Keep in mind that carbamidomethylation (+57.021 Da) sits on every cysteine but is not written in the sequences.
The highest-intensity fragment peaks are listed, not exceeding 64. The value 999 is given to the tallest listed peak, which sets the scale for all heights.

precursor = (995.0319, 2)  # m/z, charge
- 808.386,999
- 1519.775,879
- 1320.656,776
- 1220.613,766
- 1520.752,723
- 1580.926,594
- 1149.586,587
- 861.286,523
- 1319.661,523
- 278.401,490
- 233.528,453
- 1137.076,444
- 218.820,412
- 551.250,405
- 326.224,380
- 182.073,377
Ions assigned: 551.250 is y5 | 808.386 is y8 | 1149.586 is y11 | 1220.613 is y12 | 1519.775 is y15
Hits:
1. VTLGVAEVAELVGLSESMGK - 0.90
Modified residues: none; Elemental formula: C86H149N21O30S; Error: -0.4 ppm; Matched intensity: 39%; Protein match: Arginine transport ATP-binding protein ArtM (artM, A0A0D8FQ33); Residues: 111-130; Precursor neutral mass: 1988.049 Da; Residues whose order the peaks leave open: V1-V5, A6-V8, E10-V12, G13-S15, E16-K20

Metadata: The sample comes from Ferrimicrobium acidiphilum DSM 19497. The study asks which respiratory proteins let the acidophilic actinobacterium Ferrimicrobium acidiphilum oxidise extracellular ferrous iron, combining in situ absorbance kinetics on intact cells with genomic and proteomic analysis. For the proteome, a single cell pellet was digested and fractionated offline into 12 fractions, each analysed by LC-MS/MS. Sample conditions: strain: DSM 19497; material: cells. Peptides were produced with trypsin as the protease. Note that the data were acquired on Orbitrap Fusion with HCD fragmentation.